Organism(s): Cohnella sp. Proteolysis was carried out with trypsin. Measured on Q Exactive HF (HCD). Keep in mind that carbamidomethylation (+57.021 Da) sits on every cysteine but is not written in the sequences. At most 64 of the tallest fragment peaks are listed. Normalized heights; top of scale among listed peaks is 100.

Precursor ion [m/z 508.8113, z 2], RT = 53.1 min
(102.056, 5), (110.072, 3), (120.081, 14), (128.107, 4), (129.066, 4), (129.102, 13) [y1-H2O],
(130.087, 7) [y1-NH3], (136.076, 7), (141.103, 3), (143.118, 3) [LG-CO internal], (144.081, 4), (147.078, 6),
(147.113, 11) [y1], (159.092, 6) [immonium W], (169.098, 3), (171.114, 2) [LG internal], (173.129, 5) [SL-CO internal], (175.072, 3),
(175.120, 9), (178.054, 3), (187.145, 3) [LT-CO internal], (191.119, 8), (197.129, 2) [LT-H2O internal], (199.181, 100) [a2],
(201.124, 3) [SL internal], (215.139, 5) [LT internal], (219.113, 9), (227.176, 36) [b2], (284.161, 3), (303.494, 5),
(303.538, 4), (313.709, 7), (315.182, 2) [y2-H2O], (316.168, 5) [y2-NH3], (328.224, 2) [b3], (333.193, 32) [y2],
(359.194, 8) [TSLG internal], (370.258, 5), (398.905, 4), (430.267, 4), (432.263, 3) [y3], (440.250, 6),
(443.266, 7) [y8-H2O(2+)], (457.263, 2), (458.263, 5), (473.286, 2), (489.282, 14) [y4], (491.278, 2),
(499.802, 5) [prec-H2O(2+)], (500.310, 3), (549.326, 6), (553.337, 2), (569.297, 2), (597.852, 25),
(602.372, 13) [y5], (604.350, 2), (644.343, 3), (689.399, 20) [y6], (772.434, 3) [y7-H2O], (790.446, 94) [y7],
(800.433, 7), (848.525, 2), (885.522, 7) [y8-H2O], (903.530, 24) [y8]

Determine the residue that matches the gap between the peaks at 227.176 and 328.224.
The gap equals 101.048 and corresponds to threonine (T), which has a residue mass of 101.048.

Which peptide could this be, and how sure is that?
ILTSLGVWK (very strong, 99%)

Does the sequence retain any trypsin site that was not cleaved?
It has none.

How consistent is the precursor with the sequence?
The m/z calculates to 508.8106, so the error is +1.4 ppm.

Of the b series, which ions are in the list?
b2 and b3.